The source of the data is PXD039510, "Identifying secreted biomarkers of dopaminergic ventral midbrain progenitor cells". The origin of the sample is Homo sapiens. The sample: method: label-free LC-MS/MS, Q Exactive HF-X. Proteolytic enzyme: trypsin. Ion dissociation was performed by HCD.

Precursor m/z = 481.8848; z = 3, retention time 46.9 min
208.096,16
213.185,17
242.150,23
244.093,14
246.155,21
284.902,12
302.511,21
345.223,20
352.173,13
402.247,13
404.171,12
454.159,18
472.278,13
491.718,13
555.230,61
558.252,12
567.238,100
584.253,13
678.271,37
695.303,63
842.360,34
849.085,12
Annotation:
242.150 → b2
244.093 → internal QD
246.155 → y2
345.223 → y3
491.718 → y8-H2O(2+)
567.238 → y4
678.271 → y5-NH3
695.303 → y5
842.360 → y6
Candidate: LQDSGTFQC[Cysteinyl]VAR
How sure: probable
Next best: none close
Molecular formula: C58H94N18O21S2; Intensity explained: 58%; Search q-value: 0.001; From protein: Inactive tyrosine-protein kinase 7 (PTK7, Q13308); Residues whose order the peaks leave open: L1-Q2, D3-T6, A11-R12